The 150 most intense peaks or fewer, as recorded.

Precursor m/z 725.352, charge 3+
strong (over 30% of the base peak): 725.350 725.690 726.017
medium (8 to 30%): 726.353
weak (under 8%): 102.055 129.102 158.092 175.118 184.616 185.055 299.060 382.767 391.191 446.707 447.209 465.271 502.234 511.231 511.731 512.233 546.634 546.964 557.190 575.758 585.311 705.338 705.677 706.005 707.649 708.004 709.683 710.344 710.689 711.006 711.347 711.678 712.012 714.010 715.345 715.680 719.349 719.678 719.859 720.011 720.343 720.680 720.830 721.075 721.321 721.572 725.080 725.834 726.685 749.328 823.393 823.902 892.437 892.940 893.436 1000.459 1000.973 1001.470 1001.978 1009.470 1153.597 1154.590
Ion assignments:
175.118: y1 +R
391.191: y3 +SE
446.707: y7^2+
511.231: y8^2+ +E
575.758: y9^2+ +E
823.393: y13^2+
1153.597: b11
892.437: b16^2+
1000.459: b18^2+ +SE
158.092: y1-NH3
502.234: y4-H2O
711.347: b13-NH3^2+
719.349: precursor-H2O^3+
719.678: precursor-NH3^3+
725.350: precursor^3+
102.055: imm E
447.209: y7^2+ M+1
511.731: y8^2+ M+1
512.233: y8^2+ M+2
720.011: precursor-NH3^3+ M+1
720.343: precursor-NH3^3+ M+2
720.680: precursor-NH3^3+ M+3
725.690: precursor^3+ M+1
823.902: y13^2+ M+1
892.940: b16^2+ M+1
893.436: b16^2+ M+2
Candidates: {"GGGTQKPIREEERESESER": 0.90}
Modifications: none; Molecular formula: C86H144N30O36; Bonds covered: 6 of 18; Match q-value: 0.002; Order not shown by the fragments: G1-K6, P7-E10, R13-E16, S17-E18

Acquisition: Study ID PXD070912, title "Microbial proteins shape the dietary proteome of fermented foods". Sample conditions: material: tempeh; extract: SDS lysate, S-Trap tryptic peptides. Peptides were produced with trypsin as the protease. How were the spectra acquired? On Orbitrap Exploris 480, using HCD.